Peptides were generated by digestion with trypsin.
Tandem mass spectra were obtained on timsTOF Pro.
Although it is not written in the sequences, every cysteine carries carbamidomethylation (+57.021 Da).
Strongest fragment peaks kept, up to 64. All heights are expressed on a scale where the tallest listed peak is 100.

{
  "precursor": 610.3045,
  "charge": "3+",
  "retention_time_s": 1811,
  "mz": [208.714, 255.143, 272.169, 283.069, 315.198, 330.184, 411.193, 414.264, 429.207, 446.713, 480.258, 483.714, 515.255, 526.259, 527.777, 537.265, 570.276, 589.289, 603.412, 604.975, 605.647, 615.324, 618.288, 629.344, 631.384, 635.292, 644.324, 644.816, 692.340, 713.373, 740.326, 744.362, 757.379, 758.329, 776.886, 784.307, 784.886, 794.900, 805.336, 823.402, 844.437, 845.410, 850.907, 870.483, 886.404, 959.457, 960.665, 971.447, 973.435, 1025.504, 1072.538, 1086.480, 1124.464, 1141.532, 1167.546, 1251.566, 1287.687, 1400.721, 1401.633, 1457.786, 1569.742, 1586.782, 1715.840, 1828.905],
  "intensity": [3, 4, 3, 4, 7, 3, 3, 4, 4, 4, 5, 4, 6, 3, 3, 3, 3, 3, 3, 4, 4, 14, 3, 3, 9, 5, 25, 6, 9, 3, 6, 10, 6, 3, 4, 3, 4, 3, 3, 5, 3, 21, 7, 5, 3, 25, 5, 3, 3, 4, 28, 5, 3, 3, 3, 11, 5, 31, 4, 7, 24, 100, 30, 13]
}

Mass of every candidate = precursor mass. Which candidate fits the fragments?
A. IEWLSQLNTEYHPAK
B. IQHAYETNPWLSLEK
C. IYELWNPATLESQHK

Candidate A, IEWLSQLNTEYHPAK.

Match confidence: 99%
Peak labels: 1586.782 y13, 1400.721 y12, 1715.840 y14, 1072.538 y9, 644.324 y11++, 959.457 y8, 1569.742 y13-NH3, 845.410 y7, 615.324 y5, 1828.905 parent, 744.362 y6, 692.340 y12-NH3++, 315.198 y3, 757.379 b6, 870.483 b7, 429.207 b3, 784.886 y13-H2O++, 527.777 y9-H2O++